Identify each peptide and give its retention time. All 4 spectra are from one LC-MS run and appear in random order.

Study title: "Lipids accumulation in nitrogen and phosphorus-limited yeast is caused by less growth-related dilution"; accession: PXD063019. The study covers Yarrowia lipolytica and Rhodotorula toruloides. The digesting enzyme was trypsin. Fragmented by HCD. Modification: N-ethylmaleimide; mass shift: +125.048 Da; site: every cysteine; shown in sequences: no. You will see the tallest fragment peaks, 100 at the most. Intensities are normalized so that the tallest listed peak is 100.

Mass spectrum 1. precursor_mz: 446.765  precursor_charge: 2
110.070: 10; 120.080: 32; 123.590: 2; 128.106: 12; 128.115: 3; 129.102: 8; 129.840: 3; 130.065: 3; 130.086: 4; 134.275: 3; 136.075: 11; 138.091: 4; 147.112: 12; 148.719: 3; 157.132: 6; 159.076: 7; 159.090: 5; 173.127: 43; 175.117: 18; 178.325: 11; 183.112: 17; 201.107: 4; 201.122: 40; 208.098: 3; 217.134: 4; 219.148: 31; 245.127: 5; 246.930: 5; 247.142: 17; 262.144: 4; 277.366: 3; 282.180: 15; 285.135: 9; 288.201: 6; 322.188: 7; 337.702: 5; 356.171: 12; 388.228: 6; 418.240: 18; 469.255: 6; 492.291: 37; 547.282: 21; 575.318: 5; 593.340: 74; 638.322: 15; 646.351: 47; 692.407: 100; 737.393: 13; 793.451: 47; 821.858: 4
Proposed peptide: VTVTGIFR
P(correct): 0.99
Not ruled out: n/a
Peak assignments: {"692.407": "y_6", "593.340": "y_5", "793.451": "y_7", "173.127": "a_2", "201.122": "b_2", "492.291": "y_4", "120.080": "imm(F)", "175.117": "y_1", "418.240": "y_3-NH3", "183.112": "b_2-H2O", "282.180": "b_3-H2O", "322.188": "y_2", "159.076": "int. TG", "388.228": "y_7-H2O²⁺", "337.702": "y_6-H2O²⁺"}
Recorded at 55.7 min

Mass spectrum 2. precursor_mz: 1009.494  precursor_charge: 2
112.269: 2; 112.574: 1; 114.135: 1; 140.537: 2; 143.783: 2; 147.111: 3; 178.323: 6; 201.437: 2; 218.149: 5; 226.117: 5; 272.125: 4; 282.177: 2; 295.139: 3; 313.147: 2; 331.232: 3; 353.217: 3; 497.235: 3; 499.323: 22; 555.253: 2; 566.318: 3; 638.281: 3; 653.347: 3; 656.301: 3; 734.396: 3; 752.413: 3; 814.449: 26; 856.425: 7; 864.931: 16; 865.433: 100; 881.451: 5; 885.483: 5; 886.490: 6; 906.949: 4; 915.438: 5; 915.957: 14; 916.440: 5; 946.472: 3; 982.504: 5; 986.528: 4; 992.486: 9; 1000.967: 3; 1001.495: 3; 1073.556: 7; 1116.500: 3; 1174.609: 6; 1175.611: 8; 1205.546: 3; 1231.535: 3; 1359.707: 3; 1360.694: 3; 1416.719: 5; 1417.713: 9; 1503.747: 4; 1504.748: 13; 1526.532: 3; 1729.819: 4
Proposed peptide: STTPGASGGQTSTAPSMPALAK
P(correct): 0.99
Not ruled out: n/a
Peak assignments: {"814.449": "y_8", "499.323": "y_5", "864.931": "y_19²⁺", "1175.611": "y_12+i", "856.425": "y_19-NH3²⁺", "1073.556": "y_11", "1174.609": "y_12", "885.483": "y_9", "218.149": "y_2", "1416.719": "y_15", "226.117": "int. PGA", "986.528": "y_10", "272.125": "b_3-H2O", "906.949": "y_20-NH3²⁺", "1503.747": "y_16", "497.235": "b_6-H2O", "1000.967": "parent-NH3²⁺", "147.111": "y_1", "1359.707": "y_14", "331.232": "y_3", "353.217": "int. PALA", "313.147": "int. PGAS"}
Recorded at 46.3 min

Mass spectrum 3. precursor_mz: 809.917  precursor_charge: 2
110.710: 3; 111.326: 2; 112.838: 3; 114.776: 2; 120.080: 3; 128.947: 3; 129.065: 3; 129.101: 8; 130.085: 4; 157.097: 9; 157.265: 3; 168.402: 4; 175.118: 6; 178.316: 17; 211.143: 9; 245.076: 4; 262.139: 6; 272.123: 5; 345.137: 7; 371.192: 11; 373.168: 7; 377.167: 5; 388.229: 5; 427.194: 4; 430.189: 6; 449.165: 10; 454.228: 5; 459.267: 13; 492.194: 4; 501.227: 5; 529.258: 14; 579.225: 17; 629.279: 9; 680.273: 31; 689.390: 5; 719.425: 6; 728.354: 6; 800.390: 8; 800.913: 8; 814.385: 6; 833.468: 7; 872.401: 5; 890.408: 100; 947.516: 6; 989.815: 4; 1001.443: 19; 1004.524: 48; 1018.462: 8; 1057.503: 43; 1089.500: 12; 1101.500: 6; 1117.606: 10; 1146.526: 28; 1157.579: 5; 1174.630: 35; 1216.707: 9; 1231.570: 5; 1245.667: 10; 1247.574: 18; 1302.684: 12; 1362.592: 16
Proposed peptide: GASTGAGLGNNFLANVR
P(correct): 0.99
Not ruled out: n/a
Peak assignments: {"1004.524": "y_9", "1174.630": "y_11", "459.267": "y_4", "1302.684": "y_13", "1117.606": "y_10", "1245.667": "y_12", "800.913": "parent-H2O²⁺", "833.468": "y_7", "947.516": "y_8", "719.425": "y_6", "175.118": "y_1", "388.229": "y_3", "427.194": "b_6-H2O", "129.065": "b_2", "120.080": "imm(F)"}
Recorded at 62.3 min

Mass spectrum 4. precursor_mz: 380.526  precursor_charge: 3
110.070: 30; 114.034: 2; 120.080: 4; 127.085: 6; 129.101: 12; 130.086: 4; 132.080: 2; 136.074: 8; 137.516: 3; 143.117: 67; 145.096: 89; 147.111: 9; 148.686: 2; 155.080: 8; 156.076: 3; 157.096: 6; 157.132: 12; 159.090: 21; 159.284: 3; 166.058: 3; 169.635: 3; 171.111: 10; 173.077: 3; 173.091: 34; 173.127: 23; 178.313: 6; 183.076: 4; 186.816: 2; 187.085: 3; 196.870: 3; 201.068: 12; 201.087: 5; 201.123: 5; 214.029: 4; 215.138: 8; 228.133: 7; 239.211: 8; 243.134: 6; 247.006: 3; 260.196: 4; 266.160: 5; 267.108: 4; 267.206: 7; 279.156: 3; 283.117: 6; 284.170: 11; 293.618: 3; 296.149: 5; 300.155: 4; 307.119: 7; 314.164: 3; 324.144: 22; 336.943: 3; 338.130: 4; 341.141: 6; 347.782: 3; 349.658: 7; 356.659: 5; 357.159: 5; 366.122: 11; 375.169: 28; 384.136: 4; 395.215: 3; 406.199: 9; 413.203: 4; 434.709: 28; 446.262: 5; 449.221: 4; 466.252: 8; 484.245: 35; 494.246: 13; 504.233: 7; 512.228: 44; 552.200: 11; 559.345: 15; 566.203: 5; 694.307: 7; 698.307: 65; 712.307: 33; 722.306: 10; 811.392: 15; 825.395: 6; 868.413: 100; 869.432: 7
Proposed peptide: TAVGIWHCK
P(correct): 0.99
Not ruled out: n/a
Peak assignments: {"868.413": "y_6", "145.096": "a_2", "143.117": "int. AV-CO", "698.307": "y_4", "512.228": "y_3", "484.245": "y_7²⁺", "173.091": "b_2", "110.070": "imm(H)", "434.709": "y_6²⁺", "375.169": "y_2", "324.144": "int. WH", "159.090": "imm(W)", "811.392": "y_5", "129.101": "y_1-H2O", "366.122": "int. HC", "552.200": "int. WHC", "171.111": "int. AV", "147.111": "y_1", "406.199": "y_5²⁺", "155.080": "b_2-H2O", "228.133": "int. AVG", "349.658": "y_4²⁺", "341.141": "y_4-NH3²⁺", "157.096": "int. VG", "357.159": "y_2-H2O", "296.149": "int. WH-CO", "130.086": "y_1-NH3", "338.130": "int. HC-CO"}
Recorded at 49.6 min